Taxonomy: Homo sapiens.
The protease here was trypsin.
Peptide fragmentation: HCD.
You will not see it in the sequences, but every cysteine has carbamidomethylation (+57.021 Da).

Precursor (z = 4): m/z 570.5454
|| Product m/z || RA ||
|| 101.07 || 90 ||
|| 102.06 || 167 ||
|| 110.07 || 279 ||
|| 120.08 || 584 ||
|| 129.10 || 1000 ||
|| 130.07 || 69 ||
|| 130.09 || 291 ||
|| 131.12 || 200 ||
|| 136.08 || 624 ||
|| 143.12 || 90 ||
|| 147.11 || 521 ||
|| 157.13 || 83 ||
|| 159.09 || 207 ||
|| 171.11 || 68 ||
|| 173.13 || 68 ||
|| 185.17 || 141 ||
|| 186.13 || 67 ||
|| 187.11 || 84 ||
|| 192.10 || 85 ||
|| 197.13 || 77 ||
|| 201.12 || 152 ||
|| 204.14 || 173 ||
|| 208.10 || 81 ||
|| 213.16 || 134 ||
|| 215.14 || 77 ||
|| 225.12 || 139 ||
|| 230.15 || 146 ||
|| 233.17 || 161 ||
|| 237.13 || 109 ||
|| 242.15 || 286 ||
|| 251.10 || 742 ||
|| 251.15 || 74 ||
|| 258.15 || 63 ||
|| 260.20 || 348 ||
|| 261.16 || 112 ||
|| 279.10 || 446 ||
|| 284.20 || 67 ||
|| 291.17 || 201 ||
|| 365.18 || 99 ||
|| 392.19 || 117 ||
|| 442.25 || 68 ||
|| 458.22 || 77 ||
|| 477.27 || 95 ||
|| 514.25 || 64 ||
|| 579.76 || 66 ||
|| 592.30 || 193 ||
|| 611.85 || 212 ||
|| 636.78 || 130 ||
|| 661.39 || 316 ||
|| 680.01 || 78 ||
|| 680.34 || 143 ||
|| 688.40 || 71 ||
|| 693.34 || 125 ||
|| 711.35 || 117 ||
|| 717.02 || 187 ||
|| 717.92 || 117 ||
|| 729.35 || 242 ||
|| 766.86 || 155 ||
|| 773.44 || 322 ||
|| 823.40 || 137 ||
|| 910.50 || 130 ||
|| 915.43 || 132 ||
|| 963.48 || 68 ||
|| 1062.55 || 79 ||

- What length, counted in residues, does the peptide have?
  Number of residues: 19.

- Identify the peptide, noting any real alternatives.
  IQYTKIFINNEWHDSVSGK (prob. 0.99)

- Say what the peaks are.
  101.07 Q immonium
102.06 E immonium
110.07 H immonium
120.08 F immonium
129.10 y_1-H2O+
130.09 y_1-NH3+
136.08 Y immonium
147.11 y_1+
159.09 W immonium
186.13 y_2-H2O+
187.11 y_2-NH3+
204.14 y_2+
225.12 b_2-NH3+
230.15 internal-TK
233.17 internal-IF-CO
242.15 b_2+
261.16 internal-IF
291.17 y_3+
365.18 y_7++
458.22 y_8++
477.27 y_5+
579.76 y_10++
592.30 y_6+
636.78 y_11++
680.01 y_17+++
680.34 y_17+++ isotope
693.34 y_12++
711.35 y_7-H2O+
729.35 y_7+
766.86 y_13++
823.40 y_14++
915.43 y_8+

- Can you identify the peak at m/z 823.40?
  Assignment for m/z 823.40: y_14++, i.e. the last 14 residues (IFINNEWHDSVSGK), charge 2+.

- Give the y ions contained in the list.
  y1, y2, y3, y5, y6, y7, y8, y10, y11, y12, y13, y14 and y17.

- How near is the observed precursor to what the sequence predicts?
  The calculated value is m/z 570.5418, and the resulting error is +6.2 ppm.

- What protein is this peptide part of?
  Aldehyde dehydrogenase 1A1 (ALDH1A1, P00352), residues 18 to 36.